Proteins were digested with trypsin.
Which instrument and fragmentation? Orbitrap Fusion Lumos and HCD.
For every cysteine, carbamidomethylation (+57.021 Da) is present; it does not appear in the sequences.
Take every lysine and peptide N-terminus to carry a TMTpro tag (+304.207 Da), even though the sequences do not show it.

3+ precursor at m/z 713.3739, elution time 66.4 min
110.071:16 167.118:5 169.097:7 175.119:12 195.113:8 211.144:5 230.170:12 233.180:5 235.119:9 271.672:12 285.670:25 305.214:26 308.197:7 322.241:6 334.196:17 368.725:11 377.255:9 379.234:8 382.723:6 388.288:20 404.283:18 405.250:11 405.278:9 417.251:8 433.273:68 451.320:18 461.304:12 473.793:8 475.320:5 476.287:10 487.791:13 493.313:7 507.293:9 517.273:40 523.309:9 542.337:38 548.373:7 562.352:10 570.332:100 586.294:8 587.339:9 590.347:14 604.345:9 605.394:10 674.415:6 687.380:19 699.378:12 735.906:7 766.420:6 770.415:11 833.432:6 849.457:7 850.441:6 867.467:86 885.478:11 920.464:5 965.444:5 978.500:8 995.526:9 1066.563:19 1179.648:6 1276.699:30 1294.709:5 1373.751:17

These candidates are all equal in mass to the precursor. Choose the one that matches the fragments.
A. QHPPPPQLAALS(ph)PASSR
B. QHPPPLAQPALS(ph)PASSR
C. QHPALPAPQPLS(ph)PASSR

B
b and y ions matched in the spectrum: 7 for A, 11 for B and 6 for C.

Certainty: 99%
Assigned peaks: 175.119 = y1+; 517.273 = y5+; 965.444 = y9+; 433.273 = b1+; 570.332 = b2+; 285.670 = b2++; 334.196 = b3++; 382.723 = b4++; 487.791 = b6++; 523.309 = b7++; 587.339 = b8++; 586.294 = y6-H3PO4+; 699.378 = y7-H3PO4+; 770.415 = y8-H3PO4+; 867.467 = y9-H3PO4+; 995.526 = y10-H3PO4+; 1066.563 = y11-H3PO4+; 1179.648 = y12-H3PO4+; 1276.699 = y13-H3PO4+; 1373.751 = y14-H3PO4+; 687.380 = y14-H3PO4++; 735.906 = y15-H3PO4++; 405.278 = a1+; 542.337 = a2+; 167.118 = PP-CO internal; 169.097 = PA internal; 195.113 = PP internal; 211.144 = PL internal; 235.119 = HP internal; 308.197 = PPL internal; 379.234 = PPLA internal; 405.250 = PPPL internal; 476.287 = PPPLA internal; 507.293 = PPLAQ internal; 604.345 = PPPLAQ internal; 110.071 = immonium H; 305.214 = intact tag